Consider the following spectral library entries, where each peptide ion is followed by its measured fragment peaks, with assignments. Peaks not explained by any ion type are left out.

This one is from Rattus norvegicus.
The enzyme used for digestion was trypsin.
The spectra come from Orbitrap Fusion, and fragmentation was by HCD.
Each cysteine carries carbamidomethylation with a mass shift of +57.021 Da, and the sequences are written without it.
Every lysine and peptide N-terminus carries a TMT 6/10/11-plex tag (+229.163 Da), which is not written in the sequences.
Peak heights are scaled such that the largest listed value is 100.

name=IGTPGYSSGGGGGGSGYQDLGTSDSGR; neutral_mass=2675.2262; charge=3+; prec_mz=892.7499
136.076;30 "immonium Y"
175.119;14 "y1"
230.170;100 "tag ion"
315.260;12 "a1"
319.172;23 "y3"
343.254;17 "b1"
400.276;17 "b2"
434.199;8 "y4"
473.329;16 "a3"
501.324;32 "b3"
521.233;7 "y5"
655.398;17 "b5"
679.300;25 "y7"
790.468;9 "a6"
792.383;19 "y8"
818.459;11 "b6"
905.493;10 "b7"
907.414;8 "y9"
Estimated probability: 99%

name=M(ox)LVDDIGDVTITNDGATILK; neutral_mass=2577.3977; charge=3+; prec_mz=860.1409
183.113;7 "internal-VT-H2O"
187.144;20 "internal-TI-CO"
201.123;10 "internal-VT"
215.139;8 "internal-TI"
216.098;5 "internal-TN"
230.077;7 "internal-ND"
230.170;43 "tag ion"
286.140;6 "internal-DIG"
287.098;5 "internal-NDG"
298.140;11 "internal-DVT-H2O"
298.176;4 "internal-TIT-H2O"
316.150;4 "internal-DVT"
316.187;4 "internal-TIT"
331.125;7 "internal-TND"
373.172;5 "internal-GDVT"
376.276;79 "y1"
377.206;13 "b1"
426.292;11 "b2-CH4SO"
489.360;100 "y2"
490.290;20 "b2"
525.360;15 "b3-CH4SO"
589.359;22 "b3"
602.444;35 "y3"
640.387;24 "b4-CH4SO"
703.492;43 "y4"
704.386;17 "b4"
755.414;63 "b5-CH4SO"
774.529;9 "y5"
813.541;4 "y6-H2O"
819.412;92 "b5"
831.550;28 "y6"
868.498;16 "b6-CH4SO"
925.520;11 "b7-CH4SO"
932.497;24 "b6"
946.577;11 "y7"
989.518;12 "b7"
1040.546;62 "b8-CH4SO"
1060.620;11 "y8"
1104.544;62 "b8"
1139.614;10 "b9-CH4SO"
1161.667;14 "y9"
1203.611;9 "b9"
1240.661;6 "b10-CH4SO"
1286.650;13 "b10-H2O"
1304.660;5 "b10"
Estimated probability: 99%

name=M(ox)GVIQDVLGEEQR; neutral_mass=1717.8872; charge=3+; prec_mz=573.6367
158.092;9 "y1-NH3"
175.119;29 "y1"
230.170;100 "tag ion"
286.151;8 "y2-NH3"
303.178;17 "y2"
434.226;21 "b2"
469.298;14 "b3-CH4SO"
505.302;11 "a3"
533.296;48 "b3"
582.382;8 "b4-CH4SO"
646.381;27 "b4"
731.369;41 "y6"
825.468;28 "b6-CH4SO"
889.466;25 "b6"
Estimated probability: 99%

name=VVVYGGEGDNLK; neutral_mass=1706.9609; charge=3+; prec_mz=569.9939
136.076;30 "immonium Y"
230.170;100 "tag ion"
301.244;11 "a1"
329.239;30 "b1"
376.276;86 "y1"
428.307;56 "b2"
489.360;26 "y2"
499.381;7 "a3"
527.376;76 "b3"
586.377;11 "y3-NH3"
603.403;14 "y3"
690.439;21 "b4"
747.460;17 "b5"
775.452;8 "y5"
804.482;21 "b6"
933.518;7 "b7"
Estimated probability: 99%